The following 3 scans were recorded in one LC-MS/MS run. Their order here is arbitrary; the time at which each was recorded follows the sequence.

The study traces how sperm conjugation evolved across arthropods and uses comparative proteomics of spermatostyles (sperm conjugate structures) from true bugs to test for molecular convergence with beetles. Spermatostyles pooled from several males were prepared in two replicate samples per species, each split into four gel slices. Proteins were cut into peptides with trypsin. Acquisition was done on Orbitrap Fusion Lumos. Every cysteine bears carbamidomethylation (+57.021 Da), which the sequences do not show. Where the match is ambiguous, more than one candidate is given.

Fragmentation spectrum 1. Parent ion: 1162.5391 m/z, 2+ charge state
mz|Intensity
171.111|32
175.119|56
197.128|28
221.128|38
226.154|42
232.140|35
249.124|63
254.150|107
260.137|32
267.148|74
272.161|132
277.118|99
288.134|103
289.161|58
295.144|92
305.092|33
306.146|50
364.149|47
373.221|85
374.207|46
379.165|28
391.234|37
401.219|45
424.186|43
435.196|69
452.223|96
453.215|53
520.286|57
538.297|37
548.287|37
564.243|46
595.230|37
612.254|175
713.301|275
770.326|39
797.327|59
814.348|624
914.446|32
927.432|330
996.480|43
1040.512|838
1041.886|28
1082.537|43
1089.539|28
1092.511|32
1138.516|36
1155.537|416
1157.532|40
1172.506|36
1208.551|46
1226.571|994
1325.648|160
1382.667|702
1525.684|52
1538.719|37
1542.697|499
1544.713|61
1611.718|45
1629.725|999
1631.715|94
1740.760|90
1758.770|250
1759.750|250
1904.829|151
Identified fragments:
175.12 y1
232.14 y2
289.16 y3
452.22 y4
612.25 y5
713.30 y6
814.35 y7
927.43 y8
1040.51 y9
1155.54 y10
1226.57 y11
1325.65 y12
1382.67 y13
1542.70 y14
1629.73 y15
1758.77 y16
171.11 b2
272.16 b3
435.20 y4-NH3
595.23 y5-NH3
797.33 y7-NH3
1138.52 y10-NH3
1525.68 y14-NH3
1611.72 y15-H2O
1740.76 y16-H2O
254.15 b3-H2O
401.22 b4-H2O
548.29 b5-H2O
221.13 internal-TF-CO
249.12 internal-TF
267.15 internal-FF-CO
277.12 internal-FE
288.13 internal-GTF-H2O
295.14 internal-FF
305.09 internal-SCG
306.15 internal-GTF
364.15 internal-FES
424.19 internal-FFE
453.22 internal-GTFF
Likeliest peptide: LGTFFESCGVADLITTCYGGR (0.99)
RT (min): 106.6

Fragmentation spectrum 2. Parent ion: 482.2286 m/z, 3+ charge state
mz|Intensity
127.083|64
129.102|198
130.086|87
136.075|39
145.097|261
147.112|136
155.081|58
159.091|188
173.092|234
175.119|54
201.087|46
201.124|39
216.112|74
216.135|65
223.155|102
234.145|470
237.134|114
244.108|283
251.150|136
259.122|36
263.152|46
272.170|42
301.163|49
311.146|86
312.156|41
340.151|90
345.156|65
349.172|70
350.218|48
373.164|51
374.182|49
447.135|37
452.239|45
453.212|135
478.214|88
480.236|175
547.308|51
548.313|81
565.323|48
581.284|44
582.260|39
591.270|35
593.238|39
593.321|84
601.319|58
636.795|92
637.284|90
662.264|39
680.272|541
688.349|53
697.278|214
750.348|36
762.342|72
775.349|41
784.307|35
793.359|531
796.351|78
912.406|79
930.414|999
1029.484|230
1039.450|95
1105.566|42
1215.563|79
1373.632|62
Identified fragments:
147.11 y1
234.15 y2
349.17 y3
478.21 y4
593.24 y5
680.27 y6
793.36 y7
930.41 y8
1029.48 y9
1215.56 y10
636.80 y11 2+
1373.63 y12
173.09 b2
129.10 y1-H2O
130.09 y1-NH3
216.14 y2-H2O
662.26 y6-H2O
775.35 y7-H2O
912.41 y8-H2O
155.08 b2-H2O
145.10 a2
201.12 internal-IS
216.11 internal-GW-CO
223.16 internal-HI-CO
237.13 internal-VH
244.11 internal-GW
251.15 internal-HI
345.16 internal-TGW
350.22 internal-VHI
447.14 internal-SDED
453.21 internal-HISD
480.24 internal-GWVH
159.09 immonium W
Likeliest peptide: ATGWVHISDEDSK (0.99)
RT (min): 51.9

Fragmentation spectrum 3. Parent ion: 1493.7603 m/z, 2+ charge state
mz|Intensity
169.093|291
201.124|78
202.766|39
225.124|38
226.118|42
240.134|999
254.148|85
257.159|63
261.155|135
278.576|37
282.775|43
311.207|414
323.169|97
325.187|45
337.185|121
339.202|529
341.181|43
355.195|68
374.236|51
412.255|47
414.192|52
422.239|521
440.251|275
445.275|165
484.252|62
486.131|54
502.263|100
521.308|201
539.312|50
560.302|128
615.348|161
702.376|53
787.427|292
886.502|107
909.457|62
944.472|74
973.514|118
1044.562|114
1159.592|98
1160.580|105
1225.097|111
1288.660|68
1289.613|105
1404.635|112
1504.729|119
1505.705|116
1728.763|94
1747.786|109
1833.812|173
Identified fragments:
261.16 y2
374.24 y3
445.28 y4
560.30 y5
787.43 y7
886.50 y8
973.51 y9
1044.56 y10
1159.59 y11
1288.66 y12
1504.73 y14
1833.81 y18
201.12 b2
440.25 b5
539.31 b6
422.24 b5-H2O
521.31 b6-H2O
412.26 a5
240.13 internal-PAA
254.15 internal-VPG
325.19 internal-AVPG
339.20 internal-VPAA
355.20 internal-PGVT
502.26 internal-PGVTF
615.35 internal-PGVTFL
Likeliest peptide: TVPAAVPGVTFLSGGQSEEDASVNLDAINK (0.99)
RT (min): 100.1